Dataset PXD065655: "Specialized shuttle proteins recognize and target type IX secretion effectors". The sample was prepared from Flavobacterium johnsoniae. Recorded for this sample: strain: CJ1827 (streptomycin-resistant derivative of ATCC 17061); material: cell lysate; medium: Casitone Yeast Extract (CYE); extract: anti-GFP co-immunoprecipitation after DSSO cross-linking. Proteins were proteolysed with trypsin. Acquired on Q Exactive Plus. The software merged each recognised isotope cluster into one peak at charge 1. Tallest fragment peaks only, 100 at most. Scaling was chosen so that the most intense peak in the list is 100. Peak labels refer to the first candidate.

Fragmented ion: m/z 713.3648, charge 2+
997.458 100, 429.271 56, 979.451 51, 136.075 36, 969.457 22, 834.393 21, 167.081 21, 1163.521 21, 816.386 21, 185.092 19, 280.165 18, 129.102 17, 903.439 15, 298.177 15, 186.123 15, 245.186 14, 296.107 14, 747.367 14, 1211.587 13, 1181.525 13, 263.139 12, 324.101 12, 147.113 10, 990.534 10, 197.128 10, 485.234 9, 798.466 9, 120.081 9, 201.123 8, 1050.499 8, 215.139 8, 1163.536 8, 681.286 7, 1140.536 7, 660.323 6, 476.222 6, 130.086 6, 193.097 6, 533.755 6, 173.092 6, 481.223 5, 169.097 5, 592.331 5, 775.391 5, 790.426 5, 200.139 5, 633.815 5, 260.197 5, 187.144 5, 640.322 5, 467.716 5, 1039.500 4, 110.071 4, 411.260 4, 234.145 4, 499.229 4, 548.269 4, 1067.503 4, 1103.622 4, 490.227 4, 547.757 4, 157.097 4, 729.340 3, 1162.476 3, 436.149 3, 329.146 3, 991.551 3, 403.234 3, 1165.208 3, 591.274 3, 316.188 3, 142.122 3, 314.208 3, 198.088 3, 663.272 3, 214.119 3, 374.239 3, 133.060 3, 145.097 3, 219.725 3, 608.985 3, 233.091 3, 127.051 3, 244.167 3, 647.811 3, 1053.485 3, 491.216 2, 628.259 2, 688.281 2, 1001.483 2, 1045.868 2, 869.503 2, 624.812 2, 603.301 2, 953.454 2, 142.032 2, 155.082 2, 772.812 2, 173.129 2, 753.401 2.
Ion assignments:
y1 147.113
y2 234.145
y6 640.322
y7 753.401
y9 1039.500
y10 1140.536
y11 1211.587
b2 215.139
y1-H2O 129.102
y1-NH3 130.086
y12-H2O²⁺ 647.811
b2-H2O 197.128
a2 187.144
immonium F 120.081
Possible identities:
#1 LTATD[+57.0215]NLSFTASK 0.40